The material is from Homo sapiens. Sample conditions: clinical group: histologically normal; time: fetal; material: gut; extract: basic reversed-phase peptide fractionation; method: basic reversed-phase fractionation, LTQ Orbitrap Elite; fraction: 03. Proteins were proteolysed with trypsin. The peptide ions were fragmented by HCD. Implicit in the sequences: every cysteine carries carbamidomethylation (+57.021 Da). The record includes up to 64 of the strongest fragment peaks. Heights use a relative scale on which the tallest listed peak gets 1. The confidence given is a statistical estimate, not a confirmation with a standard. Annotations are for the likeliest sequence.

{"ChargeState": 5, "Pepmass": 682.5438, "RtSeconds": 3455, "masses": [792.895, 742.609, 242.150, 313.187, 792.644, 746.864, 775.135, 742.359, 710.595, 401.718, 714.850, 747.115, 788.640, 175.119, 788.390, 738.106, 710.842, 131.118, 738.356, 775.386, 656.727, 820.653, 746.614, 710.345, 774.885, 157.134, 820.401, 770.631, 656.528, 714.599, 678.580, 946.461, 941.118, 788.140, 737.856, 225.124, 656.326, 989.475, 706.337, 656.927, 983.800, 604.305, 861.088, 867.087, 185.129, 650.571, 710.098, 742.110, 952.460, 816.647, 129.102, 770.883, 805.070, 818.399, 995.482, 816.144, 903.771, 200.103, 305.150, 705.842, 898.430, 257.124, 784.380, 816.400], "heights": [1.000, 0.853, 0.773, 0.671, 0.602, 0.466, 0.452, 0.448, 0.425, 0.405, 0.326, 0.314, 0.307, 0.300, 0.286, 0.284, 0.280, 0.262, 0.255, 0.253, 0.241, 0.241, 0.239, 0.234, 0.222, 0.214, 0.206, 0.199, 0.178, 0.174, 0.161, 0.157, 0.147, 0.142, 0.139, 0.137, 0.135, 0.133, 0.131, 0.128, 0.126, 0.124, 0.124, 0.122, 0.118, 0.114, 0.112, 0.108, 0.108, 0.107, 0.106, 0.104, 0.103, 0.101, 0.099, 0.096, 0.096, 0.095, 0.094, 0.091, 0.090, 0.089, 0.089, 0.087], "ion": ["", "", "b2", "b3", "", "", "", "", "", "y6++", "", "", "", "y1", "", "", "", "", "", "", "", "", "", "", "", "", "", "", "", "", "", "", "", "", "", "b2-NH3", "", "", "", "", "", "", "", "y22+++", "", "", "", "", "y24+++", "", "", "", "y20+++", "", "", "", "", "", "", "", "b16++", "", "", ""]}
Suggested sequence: IQALQQQADEAEDRAQGLQRELDGERERR, 90%
Theoretical neutral mass: 3407.6890 Da; Precursor error: -1.9 ppm; Share of listed intensity explained: 18%; Protein match: Tropomyosin alpha-4 chain (TPM4, P67936); Taxon: Homo sapiens; Observed mass: 3407.683 Da